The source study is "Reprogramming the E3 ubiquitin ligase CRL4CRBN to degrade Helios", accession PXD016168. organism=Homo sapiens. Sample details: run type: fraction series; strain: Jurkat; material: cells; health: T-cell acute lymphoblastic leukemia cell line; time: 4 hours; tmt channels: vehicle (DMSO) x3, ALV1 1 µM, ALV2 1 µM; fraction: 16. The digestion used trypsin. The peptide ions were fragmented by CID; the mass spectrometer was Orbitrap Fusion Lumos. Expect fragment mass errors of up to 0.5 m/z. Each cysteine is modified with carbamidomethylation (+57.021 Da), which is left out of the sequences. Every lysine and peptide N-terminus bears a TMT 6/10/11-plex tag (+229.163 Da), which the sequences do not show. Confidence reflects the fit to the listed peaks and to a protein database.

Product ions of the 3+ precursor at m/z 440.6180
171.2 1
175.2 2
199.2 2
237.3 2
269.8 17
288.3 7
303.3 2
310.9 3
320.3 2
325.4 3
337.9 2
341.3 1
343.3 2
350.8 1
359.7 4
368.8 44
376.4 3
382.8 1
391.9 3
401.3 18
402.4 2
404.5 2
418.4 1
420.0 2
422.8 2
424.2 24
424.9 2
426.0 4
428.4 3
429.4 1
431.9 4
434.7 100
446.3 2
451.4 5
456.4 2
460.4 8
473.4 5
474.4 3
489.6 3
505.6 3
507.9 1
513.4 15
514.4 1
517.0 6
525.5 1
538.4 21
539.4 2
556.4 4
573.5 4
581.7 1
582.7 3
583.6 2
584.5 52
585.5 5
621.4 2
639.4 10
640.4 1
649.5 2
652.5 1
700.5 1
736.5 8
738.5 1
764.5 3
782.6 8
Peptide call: LLGAPTHILR
Confidence: 99%
Mods: only the fixed ones
Elemental formula: C58[13C]4H107N16[15N]O14
Precursor error: +2.6 ppm
Bond coverage: 8 of 9
Source protein: Mediator of RNA polymerase II transcription subunit 14 (MED14, O60244)
Location: 1305-1314
Protein's organism: Homo sapiens
Precursor neutral mass: 1318.832 Da
Order not fixed by the main ion series: L1-L2
Assignments: y1+ (175.2) | y4++ or y7+++ (269.8) | y2+ (288.3) | y5++ (320.3) | y6++ (368.8) | b6++ (391.9) | y3+ (401.3) | y3+ M+1 (402.4) | y7++ (404.5) | y8-NH3++ or y8-H2O++ (424.2) | a2+ (428.4) | prec-H2O+++ (434.7) | b2+ (456.4) | b7++ (460.4) | b3+ (513.4) | b3+ M+1 (514.4) | b8++ (517.0) | y4+ (538.4) | y4+ M+1 (539.4) | b9++ (573.5) | b4+ (584.5) | b4+ M+1 (585.5) | y5+ (639.4) | y5+ M+1 (640.4) | y6+ (736.5) | b6-H2O+ (764.5) | b6+ (782.6)